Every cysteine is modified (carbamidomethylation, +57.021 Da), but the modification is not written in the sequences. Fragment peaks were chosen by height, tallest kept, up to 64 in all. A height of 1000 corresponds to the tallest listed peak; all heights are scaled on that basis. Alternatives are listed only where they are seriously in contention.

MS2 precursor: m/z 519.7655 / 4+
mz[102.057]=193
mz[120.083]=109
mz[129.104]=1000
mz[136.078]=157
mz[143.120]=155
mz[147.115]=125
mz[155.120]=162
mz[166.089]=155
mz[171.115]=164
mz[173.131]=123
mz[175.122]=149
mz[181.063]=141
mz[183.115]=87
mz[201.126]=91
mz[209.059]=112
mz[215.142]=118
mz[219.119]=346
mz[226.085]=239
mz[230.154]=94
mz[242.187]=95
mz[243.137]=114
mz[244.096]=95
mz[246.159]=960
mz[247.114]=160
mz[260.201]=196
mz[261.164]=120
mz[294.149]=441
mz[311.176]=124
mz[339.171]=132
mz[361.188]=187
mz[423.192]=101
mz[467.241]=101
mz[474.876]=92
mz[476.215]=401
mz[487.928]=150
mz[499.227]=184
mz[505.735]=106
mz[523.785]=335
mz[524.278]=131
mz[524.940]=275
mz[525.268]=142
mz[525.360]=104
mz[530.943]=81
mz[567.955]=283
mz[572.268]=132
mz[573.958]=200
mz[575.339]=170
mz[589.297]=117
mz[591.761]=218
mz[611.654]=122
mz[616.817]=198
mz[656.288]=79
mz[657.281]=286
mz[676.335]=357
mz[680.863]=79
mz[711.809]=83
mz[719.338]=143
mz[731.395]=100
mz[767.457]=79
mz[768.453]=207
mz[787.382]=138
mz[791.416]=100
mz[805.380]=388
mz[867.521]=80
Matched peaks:
ion	m/z
y1 +R	175.122
y2 +A	246.159
y3 +D	361.188
y4 +D	476.215
y5 +I	589.297
y6 +S	676.335
y7 +E	805.380
y8²⁺ +K	467.241
y9²⁺ +L	523.785
y11²⁺ +AD	616.817
y12²⁺ +K	680.863
y13²⁺ +T	731.395
y13³⁺	487.928
y14³⁺ +E	530.943
y15³⁺ +E	573.958
y16³⁺ +L	611.654
b2 +EN	244.096
b2-H2O	226.085
b3-H2O	339.171
a1	102.057
internal-SI-CO	173.131
internal-SI-H2O	183.115
internal-SI	201.126
internal-LE-CO	215.142
internal-TK	230.154
internal-LK	242.187
internal-LE	243.137
Suggested sequence: ENLEETKADLKESIDDAR [99%]
Mods: none | Chemical formula: C85H142N24O36 | Mass error: +14.9 ppm | Matched intensity: 44% | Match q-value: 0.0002 | Protein match: CAP-Gly protein (RAK27_13375, A0AAW9K871) | Protein's organism: Carnobacterium maltaromaticum | Neutral mass: 2075.033 Da

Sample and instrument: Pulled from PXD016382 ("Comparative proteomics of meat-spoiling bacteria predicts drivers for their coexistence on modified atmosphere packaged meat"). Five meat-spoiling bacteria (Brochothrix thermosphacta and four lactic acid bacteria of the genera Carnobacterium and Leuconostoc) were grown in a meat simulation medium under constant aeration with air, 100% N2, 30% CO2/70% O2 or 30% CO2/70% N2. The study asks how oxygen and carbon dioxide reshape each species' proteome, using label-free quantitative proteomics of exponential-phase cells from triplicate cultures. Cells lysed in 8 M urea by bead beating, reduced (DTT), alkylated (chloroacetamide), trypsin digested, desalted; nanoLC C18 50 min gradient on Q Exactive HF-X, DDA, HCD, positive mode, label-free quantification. Conditions of this sample: material: bacterial cells; medium: meat simulation medium; time: exponential growth phase. Protein cleavage by trypsin. For these measurements the instrument was Q Exactive HF-X and fragmentation was done by HCD.